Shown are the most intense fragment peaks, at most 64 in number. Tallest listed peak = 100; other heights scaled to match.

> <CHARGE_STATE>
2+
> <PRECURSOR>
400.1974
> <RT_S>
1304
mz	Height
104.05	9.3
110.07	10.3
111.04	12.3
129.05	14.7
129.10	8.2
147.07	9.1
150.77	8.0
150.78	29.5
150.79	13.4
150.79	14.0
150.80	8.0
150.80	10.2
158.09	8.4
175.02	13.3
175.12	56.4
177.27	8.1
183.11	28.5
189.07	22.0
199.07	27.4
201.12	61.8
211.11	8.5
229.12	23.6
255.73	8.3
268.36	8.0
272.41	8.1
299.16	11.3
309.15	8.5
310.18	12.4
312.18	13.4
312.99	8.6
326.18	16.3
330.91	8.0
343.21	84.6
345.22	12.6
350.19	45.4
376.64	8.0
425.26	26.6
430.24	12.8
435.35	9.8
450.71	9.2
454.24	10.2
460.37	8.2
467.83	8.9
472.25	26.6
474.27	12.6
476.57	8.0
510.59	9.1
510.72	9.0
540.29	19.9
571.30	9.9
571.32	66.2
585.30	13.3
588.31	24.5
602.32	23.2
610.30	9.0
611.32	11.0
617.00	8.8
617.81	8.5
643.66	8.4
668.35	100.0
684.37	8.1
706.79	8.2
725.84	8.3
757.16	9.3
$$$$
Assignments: imm(M) = 104.05, imm(H) = 110.07, y1-NH3 = 158.09, y1 = 175.12, b2 = 189.07, y2 = 312.18, y3 = 425.26, y4 = 540.29, y5 = 611.32, y6 = 668.35
Putative peptide: MGADLHR
Confidence: 99%
Modified residues: none | Chemical formula: C32H54N12O10S | Calculated mass: 798.3807 Da | Backbone bonds with an ion: 6 of 6 | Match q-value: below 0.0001 | Neutral mass: 798.380 Da | Order taken from the database: none

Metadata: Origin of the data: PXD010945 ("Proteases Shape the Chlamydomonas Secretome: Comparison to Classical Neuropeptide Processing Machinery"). Organism: Chlamydomonas reinhardtii. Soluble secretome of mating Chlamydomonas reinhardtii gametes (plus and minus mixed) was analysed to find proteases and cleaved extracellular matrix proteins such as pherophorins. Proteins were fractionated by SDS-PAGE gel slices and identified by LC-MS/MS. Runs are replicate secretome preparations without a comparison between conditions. Experimental condition: material: soluble secretome of mating gametes; extract: SDS-PAGE gel slice, tryptic digest. The proteins had been digested by trypsin. These spectra were measured on Orbitrap Fusion.